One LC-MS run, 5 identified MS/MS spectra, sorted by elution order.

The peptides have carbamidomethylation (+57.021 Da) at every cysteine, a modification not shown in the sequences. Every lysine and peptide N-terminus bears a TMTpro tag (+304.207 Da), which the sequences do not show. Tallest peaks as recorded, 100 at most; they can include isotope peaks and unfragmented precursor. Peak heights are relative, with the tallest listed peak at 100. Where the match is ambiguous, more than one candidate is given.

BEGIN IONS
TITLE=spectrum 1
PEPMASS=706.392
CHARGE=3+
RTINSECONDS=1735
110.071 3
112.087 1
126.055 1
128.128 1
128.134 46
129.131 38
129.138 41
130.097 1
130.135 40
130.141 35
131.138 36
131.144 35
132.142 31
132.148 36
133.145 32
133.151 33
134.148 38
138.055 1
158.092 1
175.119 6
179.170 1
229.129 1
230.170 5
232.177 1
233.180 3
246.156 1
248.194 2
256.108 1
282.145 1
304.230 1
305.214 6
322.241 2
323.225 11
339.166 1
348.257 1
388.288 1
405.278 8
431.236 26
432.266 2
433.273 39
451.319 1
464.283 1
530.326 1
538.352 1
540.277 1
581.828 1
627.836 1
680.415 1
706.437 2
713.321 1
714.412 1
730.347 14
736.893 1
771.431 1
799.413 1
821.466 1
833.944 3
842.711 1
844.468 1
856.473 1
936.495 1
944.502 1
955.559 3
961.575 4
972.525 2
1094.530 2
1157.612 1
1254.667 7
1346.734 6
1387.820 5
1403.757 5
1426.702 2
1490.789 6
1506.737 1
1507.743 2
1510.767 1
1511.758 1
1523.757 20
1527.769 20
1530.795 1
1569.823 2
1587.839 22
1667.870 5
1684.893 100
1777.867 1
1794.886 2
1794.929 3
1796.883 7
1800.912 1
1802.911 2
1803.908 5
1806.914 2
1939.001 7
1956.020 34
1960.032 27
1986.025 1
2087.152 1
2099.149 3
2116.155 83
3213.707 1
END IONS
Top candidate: QPPSGPSKPSDGQAR - 0.99
Bonds covered: 10 of 14
Measured neutral mass: 2116.154 Da
Ions assigned:
175.119,y1 +R
246.156,y2 +A
431.236,y4 +GQ
730.347,y7 +PSD
581.828,y8^2 +K
1346.734,y10 +PS
1403.757,y11 +G
1490.789,y12 +S
1587.839,y13 +P
1684.893,y14 +P
433.273,b1 +Q
530.326,b2 +P
714.412,b4 +PS
771.431,b5 +G
1387.820,b8 +PSK
158.092,y1-NH3
229.129,y2-NH3
713.321,y7-NH3
736.893,y12-H2O^2
1569.823,y13-H2O
1667.870,y14-NH3
833.944,y14-H2O^2
405.278,a1
282.145,PPS internal
339.166,PPSG internal
112.087,immonium R-NH3
305.214,whole tag
128.128,reporter
128.134,reporter
129.131,reporter
129.138,reporter
130.135,reporter
130.141,reporter
131.138,reporter
131.144,reporter
132.142,reporter
132.148,reporter
133.145,reporter
133.151,reporter
134.148,reporter

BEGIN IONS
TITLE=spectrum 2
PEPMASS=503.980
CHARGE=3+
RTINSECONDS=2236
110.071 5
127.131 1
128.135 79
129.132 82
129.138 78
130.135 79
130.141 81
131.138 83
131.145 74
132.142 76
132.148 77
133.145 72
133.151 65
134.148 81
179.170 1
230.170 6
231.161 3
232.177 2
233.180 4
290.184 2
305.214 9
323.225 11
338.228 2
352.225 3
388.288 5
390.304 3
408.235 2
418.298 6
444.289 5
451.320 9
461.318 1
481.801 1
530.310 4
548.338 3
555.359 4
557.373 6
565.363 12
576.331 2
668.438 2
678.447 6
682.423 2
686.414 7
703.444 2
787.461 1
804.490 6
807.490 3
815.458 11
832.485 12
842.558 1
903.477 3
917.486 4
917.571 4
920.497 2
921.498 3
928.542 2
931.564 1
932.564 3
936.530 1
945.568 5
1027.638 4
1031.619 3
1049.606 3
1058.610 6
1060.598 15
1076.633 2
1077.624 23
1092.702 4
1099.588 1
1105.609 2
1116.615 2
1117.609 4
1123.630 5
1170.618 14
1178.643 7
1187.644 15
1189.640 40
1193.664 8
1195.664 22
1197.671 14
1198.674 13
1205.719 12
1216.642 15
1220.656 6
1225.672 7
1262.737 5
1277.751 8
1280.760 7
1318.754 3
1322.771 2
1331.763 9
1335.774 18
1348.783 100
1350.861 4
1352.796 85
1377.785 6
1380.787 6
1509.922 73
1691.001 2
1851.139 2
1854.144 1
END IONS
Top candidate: RIEELNK - 0.90
Bonds covered: 6 of 6
Measured neutral mass: 1508.918 Da
Ions assigned:
451.320,y1 +K
565.363,y2 +N
678.447,y3 +L
807.490,y4 +E
936.530,y5 +E
461.318,b1 +R
231.161,b1^2
703.444,b3 +IE
352.225,b3^2
832.485,b4 +E
945.568,b5 +L
530.310,b6^2 +N
548.338,y2-NH3
557.373,b2-NH3
686.414,b3-NH3
815.458,b4-NH3
408.235,b4-NH3^2
928.542,b5-NH3
804.490,a4
917.571,a5
1509.922,prec
305.214,whole tag
127.131,reporter
128.135,reporter
129.132,reporter
129.138,reporter
130.135,reporter
130.141,reporter
131.138,reporter
131.145,reporter
132.142,reporter
132.148,reporter
133.145,reporter
133.151,reporter
134.148,reporter

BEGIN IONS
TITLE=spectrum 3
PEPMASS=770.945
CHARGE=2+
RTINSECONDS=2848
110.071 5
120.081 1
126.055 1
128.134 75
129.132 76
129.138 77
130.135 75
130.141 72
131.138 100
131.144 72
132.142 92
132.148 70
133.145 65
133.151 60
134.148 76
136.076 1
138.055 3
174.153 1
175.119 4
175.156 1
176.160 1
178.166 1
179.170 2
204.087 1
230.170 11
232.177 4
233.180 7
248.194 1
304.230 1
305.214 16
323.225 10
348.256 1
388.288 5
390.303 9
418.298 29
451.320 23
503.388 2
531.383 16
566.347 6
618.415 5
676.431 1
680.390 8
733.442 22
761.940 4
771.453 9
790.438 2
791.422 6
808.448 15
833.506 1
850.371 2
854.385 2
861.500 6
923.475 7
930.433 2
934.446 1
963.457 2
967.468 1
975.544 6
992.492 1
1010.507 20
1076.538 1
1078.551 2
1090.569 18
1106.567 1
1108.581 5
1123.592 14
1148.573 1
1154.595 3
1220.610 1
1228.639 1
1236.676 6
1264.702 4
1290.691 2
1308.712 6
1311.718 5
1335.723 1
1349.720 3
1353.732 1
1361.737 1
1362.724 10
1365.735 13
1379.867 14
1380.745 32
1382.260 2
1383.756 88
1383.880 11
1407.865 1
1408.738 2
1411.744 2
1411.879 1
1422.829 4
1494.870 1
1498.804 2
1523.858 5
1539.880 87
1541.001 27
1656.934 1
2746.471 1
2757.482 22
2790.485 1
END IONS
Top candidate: LISDQNDK - 0.99
Bonds covered: 7 of 7
Measured neutral mass: 1539.875 Da
Ions assigned:
451.320,y1 +K
566.347,y2 +D
680.390,y3 +N
808.448,y4 +Q
923.475,y5 +D
1010.507,y6 +S
1123.592,y7 +I
418.298,b1 +L
531.383,b2 +I
618.415,b3 +S
733.442,b4 +D
861.500,b5 +Q
975.544,b6 +N
1090.569,b7 +D
790.438,y4-H2O
791.422,y4-NH3
992.492,y6-H2O
1106.567,y7-NH3
390.303,a1
503.388,a2
833.506,a5
761.940,prec-H2O^2
305.214,whole tag
128.134,reporter
129.132,reporter
129.138,reporter
130.135,reporter
130.141,reporter
131.138,reporter
131.144,reporter
132.142,reporter
132.148,reporter
133.145,reporter
133.151,reporter
134.148,reporter

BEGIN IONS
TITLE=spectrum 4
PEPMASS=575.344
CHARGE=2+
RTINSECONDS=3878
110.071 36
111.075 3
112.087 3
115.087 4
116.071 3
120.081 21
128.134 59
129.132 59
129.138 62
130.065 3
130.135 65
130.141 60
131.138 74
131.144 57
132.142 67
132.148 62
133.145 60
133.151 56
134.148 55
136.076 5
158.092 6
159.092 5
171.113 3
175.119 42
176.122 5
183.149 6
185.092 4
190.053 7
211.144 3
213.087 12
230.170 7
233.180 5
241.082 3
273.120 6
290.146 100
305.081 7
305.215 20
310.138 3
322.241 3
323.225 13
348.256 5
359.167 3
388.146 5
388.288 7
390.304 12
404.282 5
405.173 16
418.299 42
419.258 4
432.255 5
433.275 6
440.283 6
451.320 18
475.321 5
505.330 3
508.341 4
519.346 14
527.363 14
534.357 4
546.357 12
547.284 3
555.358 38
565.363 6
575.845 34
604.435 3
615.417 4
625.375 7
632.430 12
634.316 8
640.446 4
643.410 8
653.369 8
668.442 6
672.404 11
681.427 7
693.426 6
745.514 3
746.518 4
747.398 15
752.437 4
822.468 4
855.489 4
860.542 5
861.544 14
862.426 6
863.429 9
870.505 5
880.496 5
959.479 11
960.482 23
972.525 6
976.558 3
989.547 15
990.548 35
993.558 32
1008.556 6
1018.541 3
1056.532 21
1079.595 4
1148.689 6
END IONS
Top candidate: TLIIDDR - 0.90
Bonds covered: 5 of 6
Measured neutral mass: 1148.673 Da
Ions assigned:
175.119,y1 +R
290.146,y2 +D
405.173,y3 +D
519.346,b2 +TL
632.430,b3 +I
745.514,b4 +I
860.542,b5 +D
158.092,y1-NH3
273.120,y2-NH3
388.146,y3-NH3
604.435,a3
112.087,immonium R-NH3
305.215,whole tag
128.134,reporter
129.132,reporter
129.138,reporter
130.135,reporter
130.141,reporter
131.138,reporter
131.144,reporter
132.142,reporter
132.148,reporter
133.145,reporter
133.151,reporter
134.148,reporter
176.122,y1 isotope

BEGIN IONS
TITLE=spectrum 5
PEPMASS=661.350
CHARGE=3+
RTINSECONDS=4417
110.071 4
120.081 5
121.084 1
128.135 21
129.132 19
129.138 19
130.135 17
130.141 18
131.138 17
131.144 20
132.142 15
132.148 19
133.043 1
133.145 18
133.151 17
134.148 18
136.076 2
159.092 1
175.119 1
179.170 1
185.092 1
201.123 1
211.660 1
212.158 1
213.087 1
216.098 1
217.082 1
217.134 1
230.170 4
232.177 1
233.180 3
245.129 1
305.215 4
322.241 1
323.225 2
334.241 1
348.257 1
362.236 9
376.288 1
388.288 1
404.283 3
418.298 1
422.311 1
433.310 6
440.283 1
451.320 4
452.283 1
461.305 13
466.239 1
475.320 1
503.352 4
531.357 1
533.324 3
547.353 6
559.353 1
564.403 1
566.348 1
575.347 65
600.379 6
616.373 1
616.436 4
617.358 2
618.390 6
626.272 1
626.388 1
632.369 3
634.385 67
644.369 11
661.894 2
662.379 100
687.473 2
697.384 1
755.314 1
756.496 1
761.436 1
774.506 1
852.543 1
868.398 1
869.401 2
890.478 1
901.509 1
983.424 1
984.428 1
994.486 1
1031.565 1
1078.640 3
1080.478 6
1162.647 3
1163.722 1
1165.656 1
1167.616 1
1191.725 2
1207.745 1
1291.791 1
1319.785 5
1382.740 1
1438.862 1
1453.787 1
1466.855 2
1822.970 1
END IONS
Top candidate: VVLASQPDLECGFSR - 0.90
Bonds covered: 12 of 14
Measured neutral mass: 1981.028 Da
Ions assigned:
175.119,y1 +R
466.239,y4 +GFS
626.272,y5 +C
755.314,y6 +E
868.398,y7 +L
983.424,y8 +D
1080.478,y9 +P
404.283,b1 +V
503.352,b2 +V
616.436,b3 +L
687.473,b4 +A
774.506,b5 +S
756.496,b5-H2O
376.288,a1
120.081,immonium F
133.043,immonium C(cam)
305.215,whole tag
128.135,reporter
129.132,reporter
129.138,reporter
130.135,reporter
130.141,reporter
131.138,reporter
131.144,reporter
132.142,reporter
132.148,reporter
133.145,reporter
133.151,reporter
134.148,reporter
121.084,immonium F isotope

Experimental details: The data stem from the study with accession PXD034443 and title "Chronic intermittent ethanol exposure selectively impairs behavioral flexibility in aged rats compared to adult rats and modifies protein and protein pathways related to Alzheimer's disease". Organism of origin: Rattus norvegicus. Recorded for this sample: material: hippocampus; time: aged (70 weeks old at start); tmt mix: ethanol gavage and water gavage rats; fraction: 3. The protein sample was treated with trypsin for digestion. Acquisition was done on Q Exactive HF.